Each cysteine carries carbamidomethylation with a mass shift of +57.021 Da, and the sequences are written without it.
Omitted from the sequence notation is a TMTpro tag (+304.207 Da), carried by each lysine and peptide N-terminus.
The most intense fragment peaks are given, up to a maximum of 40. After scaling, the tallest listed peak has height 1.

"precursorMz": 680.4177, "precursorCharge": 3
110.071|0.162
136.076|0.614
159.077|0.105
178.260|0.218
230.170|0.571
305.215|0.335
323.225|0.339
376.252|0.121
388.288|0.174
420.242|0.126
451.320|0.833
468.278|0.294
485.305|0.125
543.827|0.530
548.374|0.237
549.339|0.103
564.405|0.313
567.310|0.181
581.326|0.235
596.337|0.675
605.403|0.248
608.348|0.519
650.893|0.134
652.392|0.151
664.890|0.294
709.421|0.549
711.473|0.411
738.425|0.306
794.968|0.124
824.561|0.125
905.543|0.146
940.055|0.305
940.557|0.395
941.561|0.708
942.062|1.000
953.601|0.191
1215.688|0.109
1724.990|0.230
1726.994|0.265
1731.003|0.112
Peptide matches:
* AKYDEIFLK 0.99
Monoisotopic mass: 2038.2284 Da
Mass error: +1.4 ppm
Backbone bonds with an ion: 6 of 8
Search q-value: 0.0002
From protein: Epidermal growth factor receptor substrate 15 (Eps15, P42567)
Taxon: Mus musculus
Measured neutral mass: 2038.231 Da
Residues whose order the peaks leave open: K2-D4
Explained peaks:
136.076 → imm. Y
305.215 → tag ion
376.252 → b1
451.320 → y1
543.827 → b4^2
564.405 → y2
608.348 → b5^2
664.890 → b6^2
711.473 → y3
738.425 → b7^2
794.968 → b8^2
824.561 → y4
953.601 → y5
1215.688 → b5

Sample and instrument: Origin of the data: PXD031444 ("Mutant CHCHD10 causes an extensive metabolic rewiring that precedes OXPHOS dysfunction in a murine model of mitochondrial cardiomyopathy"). The sample originates from Mus musculus. Conditions of this sample: material: heart. Peptides were generated by digestion with trypsin. These are HCD spectra acquired on Orbitrap Fusion Lumos.